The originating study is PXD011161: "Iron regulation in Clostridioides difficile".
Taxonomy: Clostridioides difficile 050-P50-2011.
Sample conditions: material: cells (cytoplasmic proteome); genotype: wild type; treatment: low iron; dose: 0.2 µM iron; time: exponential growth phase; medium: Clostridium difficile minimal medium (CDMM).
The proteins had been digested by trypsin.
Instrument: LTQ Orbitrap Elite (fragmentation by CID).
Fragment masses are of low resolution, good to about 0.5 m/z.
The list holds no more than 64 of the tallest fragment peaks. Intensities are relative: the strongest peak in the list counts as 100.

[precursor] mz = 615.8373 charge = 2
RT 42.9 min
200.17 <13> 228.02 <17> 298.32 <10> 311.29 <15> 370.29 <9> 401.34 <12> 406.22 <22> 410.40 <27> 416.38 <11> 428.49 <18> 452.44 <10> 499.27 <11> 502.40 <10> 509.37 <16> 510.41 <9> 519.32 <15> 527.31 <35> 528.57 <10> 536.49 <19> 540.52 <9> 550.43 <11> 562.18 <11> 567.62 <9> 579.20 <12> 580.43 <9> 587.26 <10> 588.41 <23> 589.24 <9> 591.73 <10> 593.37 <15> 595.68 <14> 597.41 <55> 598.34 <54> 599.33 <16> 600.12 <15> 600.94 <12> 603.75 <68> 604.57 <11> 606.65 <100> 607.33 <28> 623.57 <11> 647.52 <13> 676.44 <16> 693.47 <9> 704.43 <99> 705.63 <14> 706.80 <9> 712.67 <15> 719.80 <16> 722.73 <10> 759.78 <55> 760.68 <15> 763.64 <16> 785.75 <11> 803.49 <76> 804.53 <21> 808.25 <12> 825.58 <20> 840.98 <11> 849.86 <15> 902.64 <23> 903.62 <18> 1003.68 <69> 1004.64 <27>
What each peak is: 406.22 [y4]; 519.32 [y5]; 647.52 [y6]; 704.43 [y7]; 803.49 [y8]; 902.64 [y9]; 1003.68 [y10]; 228.02 [b2]; 428.49 [b4]; 527.31 [b5]; 825.58 [b8]; 311.29 [b3-H2O]; 410.40 [b4-H2O]; 509.37 [b5-H2O]; 200.17 [a2]; 502.40 [y10(2+) or y5-NH3]; 606.65 [precursor-H2O(2+)]; 705.63 [y7+i]; 804.53 [y8+i]; 1004.64 [y10+i]
Leading candidate: NITVVGQLN[Deamidated]SGK (confidence 95%)
PTMs: deamidation on N9
Monoisotopic mass: 1229.6616 Da
Bonds covered: 7 of 11
Taxon: Clostridioides difficile
Observed mass: 1229.660 Da
Stretches of unproven order: N1-I2, N9-K12